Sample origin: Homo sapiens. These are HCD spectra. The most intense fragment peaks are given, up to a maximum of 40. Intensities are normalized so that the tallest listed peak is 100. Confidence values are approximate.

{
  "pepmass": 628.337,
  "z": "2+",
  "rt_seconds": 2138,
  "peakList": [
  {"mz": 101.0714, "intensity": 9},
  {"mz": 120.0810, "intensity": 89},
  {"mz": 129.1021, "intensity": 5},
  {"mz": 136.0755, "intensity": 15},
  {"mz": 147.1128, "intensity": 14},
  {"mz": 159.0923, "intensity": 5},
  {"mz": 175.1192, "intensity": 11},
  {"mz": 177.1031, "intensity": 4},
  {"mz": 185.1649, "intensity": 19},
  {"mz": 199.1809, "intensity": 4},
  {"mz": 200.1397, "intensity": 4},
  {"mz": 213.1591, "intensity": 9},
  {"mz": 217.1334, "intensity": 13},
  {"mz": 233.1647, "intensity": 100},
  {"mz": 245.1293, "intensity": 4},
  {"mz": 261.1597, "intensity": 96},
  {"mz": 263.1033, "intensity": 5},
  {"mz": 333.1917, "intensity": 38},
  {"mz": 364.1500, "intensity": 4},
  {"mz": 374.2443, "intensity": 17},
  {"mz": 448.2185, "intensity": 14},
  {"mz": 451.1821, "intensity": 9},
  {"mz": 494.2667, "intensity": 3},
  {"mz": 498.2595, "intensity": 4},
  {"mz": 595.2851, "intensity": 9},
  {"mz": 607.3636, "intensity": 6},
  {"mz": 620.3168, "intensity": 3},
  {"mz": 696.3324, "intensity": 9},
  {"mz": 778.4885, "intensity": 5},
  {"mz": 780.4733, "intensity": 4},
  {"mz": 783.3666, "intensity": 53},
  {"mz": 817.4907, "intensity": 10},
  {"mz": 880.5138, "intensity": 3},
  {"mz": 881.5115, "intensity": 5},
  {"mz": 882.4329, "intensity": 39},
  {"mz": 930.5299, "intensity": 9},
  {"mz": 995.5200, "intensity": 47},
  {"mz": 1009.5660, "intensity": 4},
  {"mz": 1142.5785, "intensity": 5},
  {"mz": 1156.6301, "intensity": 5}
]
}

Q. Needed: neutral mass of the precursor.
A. 1254.659 Da, which is the difference m/z − 1.00728 multiplied by 2.

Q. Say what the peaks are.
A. 147.1128 [y1 +K] | 333.1917 [y2 +W] | 448.2185 [y3 +D] | 595.2851 [y4 +F] | 696.3324 [y5 +T] | 783.3666 [y6 +S] | 882.4329 [y7 +V] | 995.5200 [y8 +L] | 498.2595 [y8^2+] | 1142.5785 [y9 +F] | 261.1597 [b2 +LF] | 374.2443 [b3 +L] | 129.1021 [y1-H2O] | 233.1647 [a2] | 185.1649 [int LV-CO] | 213.1591 [int LV] | 263.1033 [int FD] | 364.1500 [int TFD] | 451.1821 [int STFD] | 120.0810 [F immonium] | 159.0923 [W immonium]

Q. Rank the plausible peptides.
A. LFLVSTFDWK [99%]

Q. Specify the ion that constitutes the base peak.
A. m/z 233.1647: a2, the first 2 residues (LF), charge 1+, minus CO.